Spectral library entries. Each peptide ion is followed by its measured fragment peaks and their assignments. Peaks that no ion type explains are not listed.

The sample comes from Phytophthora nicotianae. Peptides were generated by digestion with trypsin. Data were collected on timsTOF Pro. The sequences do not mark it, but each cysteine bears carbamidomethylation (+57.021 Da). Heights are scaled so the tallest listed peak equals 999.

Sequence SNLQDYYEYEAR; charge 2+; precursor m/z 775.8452
298.147 46 b_3-NH3
315.171 126 b_3
375.206 98 y_3
443.225 102 b_4
521.229 37 y_4-NH3
538.265 307 y_4
541.229 49 b_5-NH3
558.256 154 b_5
666.791 38 y_10-NH3²⁺
667.306 487 y_5
693.325 45 a_6
704.299 96 b_6-NH3
721.319 152 b_6
766.850 37 precursor-H2O²⁺
830.371 640 y_6
867.365 95 b_7-NH3
884.383 62 b_7
975.413 45 y_7-H2O
993.436 538 y_7
1013.429 41 b_8
1108.467 999 y_8
1218.512 126 y_9-H2O
1219.499 67 y_9-NH3
1236.521 660 y_9
1349.616 672 y_10
1463.635 36 y_11
1550.682 869 precursor
Reliability: 0.99

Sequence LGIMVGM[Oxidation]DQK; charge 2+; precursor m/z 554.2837
284.199 30 b_3
415.237 35 b_4
514.308 59 b_5
530.257 151 y_5-CH4SO
576.256 39 y_5-H2O
594.255 749 y_5
629.330 164 y_6-CH4SO
693.326 841 y_6
760.368 226 y_7-CH4SO
824.368 999 y_7
930.475 58 y_9-CH4SO
937.443 112 y_8
994.475 259 y_9
Reliability: 0.99

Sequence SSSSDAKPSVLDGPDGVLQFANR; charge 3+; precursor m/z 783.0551
360.202 136 y_3
507.272 229 y_4
535.203 68 b_6
635.330 493 y_5
663.295 120 b_7
742.339 97 b_8-H2O
748.413 999 y_6
777.056 160 precursor-H2O³⁺
777.388 504 precursor-NH3³⁺
847.382 109 b_9
847.484 67 y_7
904.497 232 y_8
946.453 297 b_10
1043.541 64 y_20²⁺
1059.532 213 b_11
1116.585 608 y_10
1173.608 645 y_11
1174.572 463 b_12
1231.580 375 b_13
1401.701 156 y_13
1500.682 242 b_16
1571.766 93 a_17
1582.749 88 b_17-NH3
1599.759 472 b_17
1684.866 278 y_16
1712.842 242 b_18
1999.030 115 y_19
2173.106 298 y_21
Reliability: 0.99

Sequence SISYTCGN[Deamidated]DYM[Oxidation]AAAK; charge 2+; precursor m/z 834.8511
288.155 13 b_3
352.153 23 int SYT
433.208 31 b_4-H2O
534.261 32 b_5-H2O
552.270 38 b_5
559.218 25 y_10²⁺
670.328 33 y_6
694.290 55 b_6-H2O
712.307 14 b_6
785.359 22 y_7
826.344 29 precursor-NH3²⁺
900.380 34 y_8
957.402 187 y_9
1117.432 230 y_10
1154.477 23 y_11-CH4SO
1218.481 434 y_11
1381.538 197 y_12
1450.572 92 y_13-H2O
1468.590 582 y_13
1668.690 999 precursor
Reliability: 0.99